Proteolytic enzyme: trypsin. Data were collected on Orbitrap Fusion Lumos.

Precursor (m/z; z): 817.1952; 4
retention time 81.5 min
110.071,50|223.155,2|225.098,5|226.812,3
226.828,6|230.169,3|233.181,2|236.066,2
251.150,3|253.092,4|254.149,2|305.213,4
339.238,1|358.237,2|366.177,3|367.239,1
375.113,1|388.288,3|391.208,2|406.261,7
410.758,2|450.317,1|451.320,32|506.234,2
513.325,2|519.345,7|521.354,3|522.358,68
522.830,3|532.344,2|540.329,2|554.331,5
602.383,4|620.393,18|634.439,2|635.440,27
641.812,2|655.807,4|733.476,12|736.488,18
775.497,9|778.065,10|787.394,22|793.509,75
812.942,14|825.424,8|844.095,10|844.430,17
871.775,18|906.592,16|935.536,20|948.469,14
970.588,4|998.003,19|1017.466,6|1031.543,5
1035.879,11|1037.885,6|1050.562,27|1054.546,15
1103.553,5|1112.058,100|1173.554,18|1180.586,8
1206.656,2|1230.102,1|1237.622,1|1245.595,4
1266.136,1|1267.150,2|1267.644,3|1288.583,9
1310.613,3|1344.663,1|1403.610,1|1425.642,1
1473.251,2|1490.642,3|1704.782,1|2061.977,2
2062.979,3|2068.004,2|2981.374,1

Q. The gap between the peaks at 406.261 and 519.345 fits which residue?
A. A residue mass of 113.084, that of leucine or isoleucine (L/I), matches the observed gap of 113.084.

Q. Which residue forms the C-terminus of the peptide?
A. Lysine (K)

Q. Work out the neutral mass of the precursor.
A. Multiplying (m/z − 1.00728) by 4 gives a neutral mass of 3264.752 Da.

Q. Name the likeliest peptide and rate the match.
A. (tmtpro)-TLTISDN(deam)GVGMTRDEVIDHLGTIAK(tmtpro), confident, 99%

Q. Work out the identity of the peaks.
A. 451.320 y1; 522.358 y2; 635.440 y3; 736.488 y4; 793.509 y5; 906.592 y6; 1267.150 y21^2; 406.261 b1; 519.345 b2; 620.393 b3; 733.476 b4; 935.536 b6; 1050.562 b7; 1206.656 b9; 948.469 b15^2; 998.003 b16^2; 1054.546 b17^2; 1112.058 b18^2; 1180.586 b19^2; 787.394 b19^3; 844.095 b21^3; 775.497 y5-18; 513.325 y7-18^2; 602.383 b3-18; 1103.553 b18-17^2; 812.942 precursor-17^4; 223.155 internal-HL-28; 225.098 internal-DH-28; 251.150 internal-HL; 253.092 internal-DH; 366.177 internal-IDH; 375.113 internal-SDN(deam)G; 110.071 imm. H; 305.213 tag ion; 844.430 b21^3 iso1; 1267.644 y21^2 iso1

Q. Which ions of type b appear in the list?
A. b1, b2, b3, b4, b6, b7, b9, b15, b16, b17, b18, b19 and b21.